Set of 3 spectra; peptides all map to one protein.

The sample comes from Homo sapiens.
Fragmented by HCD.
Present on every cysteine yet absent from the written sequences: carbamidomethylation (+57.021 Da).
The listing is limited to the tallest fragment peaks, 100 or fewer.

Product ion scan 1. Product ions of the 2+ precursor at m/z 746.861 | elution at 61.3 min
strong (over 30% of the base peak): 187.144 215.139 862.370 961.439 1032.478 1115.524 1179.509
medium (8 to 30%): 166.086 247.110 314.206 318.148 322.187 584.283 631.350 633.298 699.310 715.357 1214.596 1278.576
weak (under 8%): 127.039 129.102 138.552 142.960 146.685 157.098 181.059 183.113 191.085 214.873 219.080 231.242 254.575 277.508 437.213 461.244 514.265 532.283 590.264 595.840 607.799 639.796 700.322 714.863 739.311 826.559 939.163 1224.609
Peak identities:
166.086	y1
322.187	y2
437.213	y3
584.283	y4
699.310	y5
862.370	y6
961.439	y7
1032.478	y8
1179.509	y9
590.264	y9++
1278.576	y10
639.796	y10++
215.139	b2
314.206	b3
461.244	b4
532.283	b5
631.350	b6
607.799	y10-CH4SO++
514.265	b5-H2O
187.144	a2
714.863	precursor-CH4SO++
191.085	int(M[Oxidation]A-CO)
219.080	int(M[Oxidation]A)
247.110	int(VM[Oxidation])
318.148	int(VM[Oxidation]A)
Assignment: TLVM[Oxidation]AVYDFDRF (confidence 99%)

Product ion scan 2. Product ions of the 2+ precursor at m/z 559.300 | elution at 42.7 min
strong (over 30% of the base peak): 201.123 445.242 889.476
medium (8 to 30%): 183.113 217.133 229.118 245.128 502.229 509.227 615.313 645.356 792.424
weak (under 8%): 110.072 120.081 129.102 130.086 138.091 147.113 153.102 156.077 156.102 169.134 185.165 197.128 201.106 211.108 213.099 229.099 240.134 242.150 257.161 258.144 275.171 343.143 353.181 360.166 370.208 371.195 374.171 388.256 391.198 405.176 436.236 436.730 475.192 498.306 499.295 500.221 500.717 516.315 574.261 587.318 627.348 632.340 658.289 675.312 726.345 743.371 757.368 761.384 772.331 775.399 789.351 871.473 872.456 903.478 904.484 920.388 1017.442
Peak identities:
147.113	y1
275.171	y2
388.256	y3
516.315	y4
645.356	y5
792.424	y6
889.476	y7
445.242	y7++
229.118	b2
129.102	y1-H2O
130.086	y1-NH3
257.161	y2-H2O
258.144	y2-NH3
498.306	y4-H2O
627.348	y5-H2O
775.399	y6-NH3
871.473	y7-H2O
872.456	y7-NH3
436.236	y7-H2O++
436.730	y7-NH3++
211.108	b2-H2O
201.123	a2
169.134	int(VP-CO)
197.128	int(VP)
217.133	int(PF-CO)
242.150	int(QI)
245.128	int(PF)
353.181	int(EQI-H2O)
370.208	int(QIQ)
371.195	int(EQI)
374.171	int(PFE)
405.176	int(FEQ)
502.229	int(PFEQ)
615.313	int(PFEQI)
743.371	int(PFEQIQ)
120.081	F immonium
Assignment: EVPFEQIQK (confidence 99%)

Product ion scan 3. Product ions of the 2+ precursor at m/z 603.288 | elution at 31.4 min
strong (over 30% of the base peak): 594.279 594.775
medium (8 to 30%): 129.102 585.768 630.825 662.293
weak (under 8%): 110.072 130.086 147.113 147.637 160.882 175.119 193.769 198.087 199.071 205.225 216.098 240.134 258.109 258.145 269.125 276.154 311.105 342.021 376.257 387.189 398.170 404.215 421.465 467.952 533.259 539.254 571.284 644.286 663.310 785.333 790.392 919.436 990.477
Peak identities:
147.113	y1
276.154	y2
404.215	y3
533.259	y4
662.293	y5
790.392	y6
919.436	y7
990.477	y8
539.254	y9++
216.098	b2
129.102	y1-H2O
130.086	y1-NH3
258.145	y2-H2O
387.189	y3-NH3
644.286	y5-H2O
198.087	b2-H2O
199.071	b2-NH3
269.125	b3-H2O
398.170	b4-H2O
785.333	b7-NH3
594.279	precursor-H2O++
594.775	precursor-NH3++
258.109	int(EQ)
Assignment: QSAEKEEQEK (confidence 99%)

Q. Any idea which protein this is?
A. Synaptotagmin-1 (SYT1, P21579).

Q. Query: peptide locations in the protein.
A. TLVMAVYDFDRF (224-235), QSAEKEEQEK (264-273), EVPFEQIQK (347-355).

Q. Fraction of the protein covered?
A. Together they cover 31 out of 422 residues (7%).